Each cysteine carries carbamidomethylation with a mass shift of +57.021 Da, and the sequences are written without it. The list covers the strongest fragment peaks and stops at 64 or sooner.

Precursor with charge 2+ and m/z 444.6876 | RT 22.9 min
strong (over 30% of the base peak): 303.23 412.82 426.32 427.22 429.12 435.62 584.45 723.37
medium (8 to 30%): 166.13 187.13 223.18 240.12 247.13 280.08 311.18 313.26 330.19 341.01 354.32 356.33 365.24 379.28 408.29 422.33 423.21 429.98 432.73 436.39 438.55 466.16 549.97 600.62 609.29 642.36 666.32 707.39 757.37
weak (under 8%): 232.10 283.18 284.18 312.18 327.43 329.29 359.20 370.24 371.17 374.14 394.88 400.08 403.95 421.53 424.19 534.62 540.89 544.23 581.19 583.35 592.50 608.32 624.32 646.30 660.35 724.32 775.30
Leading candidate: IGHDWGGM(+15.99)
P(correct): 99%
Calculated mass: 887.3596 Da
Error: +1.2 ppm
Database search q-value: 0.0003
Precursor neutral mass: 887.361 Da
Peptide ends: one end was not made by the enzyme
Residues whose order the peaks leave open: G2-H3
Peak assignments: 166.13 [y1]; 223.18 [y2]; 280.08 [y3]; 466.16 [y4]; 581.19 [y5]; 775.30 [y7]; 423.21 [b4]; 609.29 [b5]; 666.32 [b6]; 723.37 [b7]; 435.62 [parent-H2O^2]; 424.19 [b4+i]; 724.32 [b7+i]

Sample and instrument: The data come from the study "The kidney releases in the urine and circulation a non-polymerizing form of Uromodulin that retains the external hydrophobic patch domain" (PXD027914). Source species: Homo sapiens. Sample conditions: method: Orbitrap Fusion Lumos, chymotrypsin digest, CID. Peptides were generated by digestion with chymotrypsin. Frag. method: CID. Fragment m/z values are accurate only to about 0.5.